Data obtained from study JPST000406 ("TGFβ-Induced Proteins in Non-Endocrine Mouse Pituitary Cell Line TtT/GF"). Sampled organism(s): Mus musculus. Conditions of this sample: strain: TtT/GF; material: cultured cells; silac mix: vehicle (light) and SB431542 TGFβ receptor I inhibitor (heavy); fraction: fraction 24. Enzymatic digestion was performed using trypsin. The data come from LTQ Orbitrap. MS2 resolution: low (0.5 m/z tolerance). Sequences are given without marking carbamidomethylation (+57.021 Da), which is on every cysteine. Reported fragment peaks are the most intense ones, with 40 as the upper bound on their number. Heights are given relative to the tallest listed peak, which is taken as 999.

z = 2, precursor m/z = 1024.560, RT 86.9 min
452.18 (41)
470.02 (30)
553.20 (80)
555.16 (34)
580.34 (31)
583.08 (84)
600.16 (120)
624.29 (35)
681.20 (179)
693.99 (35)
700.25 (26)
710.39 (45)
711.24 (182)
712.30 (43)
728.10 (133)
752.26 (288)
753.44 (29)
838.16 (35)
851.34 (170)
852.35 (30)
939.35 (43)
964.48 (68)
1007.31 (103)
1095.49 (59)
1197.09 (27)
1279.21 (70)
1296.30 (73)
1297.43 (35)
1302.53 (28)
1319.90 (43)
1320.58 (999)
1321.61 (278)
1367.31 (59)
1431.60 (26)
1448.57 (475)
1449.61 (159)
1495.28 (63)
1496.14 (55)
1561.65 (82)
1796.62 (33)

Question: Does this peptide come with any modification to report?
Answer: Yes, it has a heavy SILAC label on R20.

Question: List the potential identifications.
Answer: VAMANIQPQMLVAGATSIAR(+6), 99%

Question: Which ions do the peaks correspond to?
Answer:
452.18: y4
470.02: b5-NH3
553.20: y5
583.08: b6-NH3
600.16: b6
624.29: y6
681.20: y7
700.25: a7
710.39: b7-H2O
711.24: b7-NH3
712.30: b7-NH3 iso1
728.10: b7
752.26: y8
753.44: y8 iso1
838.16: y16++
851.34: y9
852.35: y9 iso1
939.35: y18++
964.48: y10
1095.49: y11
1296.30: b12
1297.43: b12 iso1
1302.53: y13-H2O
1320.58: y13
1321.61: y13 iso1
1367.31: b13
1431.60: y14-NH3
1448.57: y14
1449.61: y14 iso1
1561.65: y15
1796.62: b18

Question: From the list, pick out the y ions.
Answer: y4, y5, y6, y7, y8, y9, y10, y11, y13, y14, y15, y16 and y18.

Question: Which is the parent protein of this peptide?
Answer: Vinculin (Vcl, Q64727), residues 739 to 758.